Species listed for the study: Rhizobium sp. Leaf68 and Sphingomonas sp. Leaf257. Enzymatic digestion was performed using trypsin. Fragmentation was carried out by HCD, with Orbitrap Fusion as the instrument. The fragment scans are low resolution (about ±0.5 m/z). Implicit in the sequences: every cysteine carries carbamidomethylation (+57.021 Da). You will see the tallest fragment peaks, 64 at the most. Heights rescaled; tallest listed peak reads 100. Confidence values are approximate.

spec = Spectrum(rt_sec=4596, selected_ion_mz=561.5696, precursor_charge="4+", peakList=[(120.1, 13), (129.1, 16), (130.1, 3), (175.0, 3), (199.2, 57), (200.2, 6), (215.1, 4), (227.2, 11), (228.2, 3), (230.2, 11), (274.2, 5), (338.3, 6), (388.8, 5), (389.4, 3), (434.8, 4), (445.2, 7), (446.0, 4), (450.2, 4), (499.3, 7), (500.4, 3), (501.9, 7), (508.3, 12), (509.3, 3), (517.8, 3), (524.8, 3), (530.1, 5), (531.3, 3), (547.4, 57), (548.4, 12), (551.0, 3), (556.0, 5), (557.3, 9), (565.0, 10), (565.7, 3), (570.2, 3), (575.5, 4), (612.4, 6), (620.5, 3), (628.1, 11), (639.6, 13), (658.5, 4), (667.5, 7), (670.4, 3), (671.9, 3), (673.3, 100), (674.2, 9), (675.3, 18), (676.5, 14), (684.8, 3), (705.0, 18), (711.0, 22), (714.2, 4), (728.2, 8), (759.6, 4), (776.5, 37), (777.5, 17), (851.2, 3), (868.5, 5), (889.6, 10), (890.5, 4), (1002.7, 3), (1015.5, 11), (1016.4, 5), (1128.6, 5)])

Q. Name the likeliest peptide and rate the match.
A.
1. LLTGERPEPTFLITKPFQR	99%

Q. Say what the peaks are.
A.
| m/z | ion |
|---|---|
| 673.3 | y17(3+) |
| 547.4 | y4 |
| 199.2 | a2 |
| 776.5 | y6 |
| 711.0 | y18(3+) |
| 675.3 | y5 |
| 777.5 | y6 iso1 |
| 639.6 | y16(3+) |
| 120.1 | imm(F) |
| 548.4 | y4 iso1 |
| 227.2 | b2 |
| 889.6 | y7 |
| 557.3 | p-H2O(4+) |
| 501.9 | y8(2+) |
| 338.3 | y5(2+) |
| 388.8 | y6(2+) |
| 274.2 | y4(2+) |
| 890.5 | y7 iso1 |
| 575.5 | y9(2+) |
| 658.5 | y5-NH3 |
| 1002.7 | y8 |
| 670.4 | b6 |

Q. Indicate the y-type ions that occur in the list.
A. y4, y5, y6, y7, y8, y9, y16, y17 and y18.

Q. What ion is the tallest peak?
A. That peak, m/z 673.3, is y17(3+): the last 17 residues (TGERPEPTFLITKPFQR), charge 3+.

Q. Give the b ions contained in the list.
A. b2 and b6.